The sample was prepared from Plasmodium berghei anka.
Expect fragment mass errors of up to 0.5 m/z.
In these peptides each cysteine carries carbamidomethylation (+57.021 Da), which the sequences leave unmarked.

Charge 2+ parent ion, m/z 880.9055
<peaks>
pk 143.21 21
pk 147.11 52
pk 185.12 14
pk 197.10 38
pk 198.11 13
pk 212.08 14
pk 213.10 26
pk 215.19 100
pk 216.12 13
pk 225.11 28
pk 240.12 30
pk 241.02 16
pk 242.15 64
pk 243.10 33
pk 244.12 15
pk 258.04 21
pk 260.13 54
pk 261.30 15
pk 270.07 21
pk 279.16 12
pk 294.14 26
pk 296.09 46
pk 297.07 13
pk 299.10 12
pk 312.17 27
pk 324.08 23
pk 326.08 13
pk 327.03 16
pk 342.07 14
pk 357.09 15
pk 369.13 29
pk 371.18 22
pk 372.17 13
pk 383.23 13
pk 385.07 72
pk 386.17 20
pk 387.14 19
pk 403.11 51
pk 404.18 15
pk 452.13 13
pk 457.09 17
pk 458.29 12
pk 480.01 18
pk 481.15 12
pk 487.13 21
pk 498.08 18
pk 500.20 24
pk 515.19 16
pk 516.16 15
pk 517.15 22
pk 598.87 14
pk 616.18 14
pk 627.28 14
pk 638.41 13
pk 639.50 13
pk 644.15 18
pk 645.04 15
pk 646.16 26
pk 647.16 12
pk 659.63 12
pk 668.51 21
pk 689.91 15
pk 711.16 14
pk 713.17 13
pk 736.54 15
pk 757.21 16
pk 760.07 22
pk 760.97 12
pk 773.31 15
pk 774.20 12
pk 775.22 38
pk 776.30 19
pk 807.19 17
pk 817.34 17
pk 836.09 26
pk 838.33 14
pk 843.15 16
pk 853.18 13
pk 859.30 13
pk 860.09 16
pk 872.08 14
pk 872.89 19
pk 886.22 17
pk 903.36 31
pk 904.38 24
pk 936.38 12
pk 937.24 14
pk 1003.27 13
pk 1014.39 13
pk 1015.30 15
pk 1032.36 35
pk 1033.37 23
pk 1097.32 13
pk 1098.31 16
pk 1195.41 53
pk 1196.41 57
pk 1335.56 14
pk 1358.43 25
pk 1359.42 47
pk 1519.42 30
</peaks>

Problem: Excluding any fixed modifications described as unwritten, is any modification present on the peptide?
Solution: None to report.

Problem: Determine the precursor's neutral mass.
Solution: Applying (m/z − 1.00728) × 2 yields 1759.796 Da.

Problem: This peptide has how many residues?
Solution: 13 residues in total.

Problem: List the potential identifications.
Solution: ELCYYEKEEQELK [99%]

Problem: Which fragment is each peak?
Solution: y1 (147.11) | a2 (215.19) | b2-H2O (225.11) | y2-H2O (242.15) | y2 (260.13) | y3-H2O (371.18) | b3-H2O (385.07) | b3-H2O+i (386.17) | b3 (403.11) | b3+i (404.18) | y7(2+) (452.13) | y4-NH3 (500.20) | y4 (517.15) | y5 (646.16) | y5+i (647.16) | b5-H2O (711.16) | y6-H2O (757.21) | y6 (775.22) | y6+i (776.30) | prec-H2O(2+) (872.08) | y7 (903.36) | y8-H2O (1014.39) | y8 (1032.36) | y8+i (1033.37) | b8-H2O (1097.32) | b8-NH3 (1098.31) | y9 (1195.41) | y10 (1358.43)

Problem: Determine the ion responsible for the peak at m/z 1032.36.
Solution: The peak at m/z 1032.36 is y8: the last 8 residues (EKEEQELK), charge 1+.

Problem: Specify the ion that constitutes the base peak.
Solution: The peak at m/z 215.19 is a2: the first 2 residues (EL), charge 1+, minus CO.